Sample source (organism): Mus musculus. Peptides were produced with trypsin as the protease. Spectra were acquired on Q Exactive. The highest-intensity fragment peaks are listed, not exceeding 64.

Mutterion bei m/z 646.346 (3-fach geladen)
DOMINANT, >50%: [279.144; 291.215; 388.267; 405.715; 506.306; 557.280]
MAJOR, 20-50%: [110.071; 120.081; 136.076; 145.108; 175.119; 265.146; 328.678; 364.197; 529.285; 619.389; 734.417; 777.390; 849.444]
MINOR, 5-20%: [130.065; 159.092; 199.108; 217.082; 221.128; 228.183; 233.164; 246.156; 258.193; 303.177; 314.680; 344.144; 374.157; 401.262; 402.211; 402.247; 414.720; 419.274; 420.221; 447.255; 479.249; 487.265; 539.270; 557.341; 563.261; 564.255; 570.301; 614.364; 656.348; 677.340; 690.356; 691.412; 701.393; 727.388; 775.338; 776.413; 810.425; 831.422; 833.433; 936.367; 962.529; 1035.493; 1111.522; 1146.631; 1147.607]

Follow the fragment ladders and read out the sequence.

The 3+ precursor at m/z 646.346 corresponds to a neutral mass of 1936.016 Da.

Stepping through the y ions from the C-terminus, beginning from water plus a proton (19.018):
y1 291.215: +272.197 = K(+144.10)
y2 419.274: +128.059 = Q
y3 506.306: +87.032 = S
y4 619.389: +113.083 = L/I
y5 734.417: +115.028 = D
y6 849.444: +115.027 = D
y7 962.529: +113.085 = L/I
The last y ion falls 974.49 short of MH+, which corresponds to a stretch of undetermined residues

Starting from a proton (1.007), the b series reads from the N-terminus:
b 420.221: +419.214 = a gap that fits F + Q, or M(+15.99) + Q, after taking off the terminal +144.10 (order open)
b 557.280: +137.059 = H
b 656.348: +99.068 = V
b 727.388: +71.040 = A

From b 727.388, y 962.529 and the neutral mass: 248.11 = a gap that fits F + T (order open)

From these steps alone: {419.214}HVA{248.11}LDDLSQK[+144.1021]. I and L are not distinguished.

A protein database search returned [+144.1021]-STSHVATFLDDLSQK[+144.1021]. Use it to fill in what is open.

[+144.1021]-STS weighs 419.214, for the gap of 419.214.
TF weighs 248.116, for the gap of 248.11.
The whole peptide comes to 1936.015 Da, against 1936.016 measured.

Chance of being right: 99%
Labelled peaks: 110.07: imm. H | 120.08: imm. F | 145.11: whole tag | 279.14: b4(2+) | 291.22: y1 | 328.68: b5(2+) | 344.14: int LDD | 364.20: b6(2+) | 401.26: y2-H2O | 402.21: b3-H2O | 402.25: y2-NH3 | 405.72: b7-H2O(2+) | 414.72: b7(2+) | 419.27: y2 | 420.22: b3 | 479.25: b8-H2O(2+) | 506.31: y3 | 529.29: a4 | 539.27: b4-H2O | 557.28: b4 | 619.39: y4 | 656.35: b5 | 727.39: b6 | 734.42: y5 | 810.43: b7-H2O | 849.44: y6 | 962.53: y7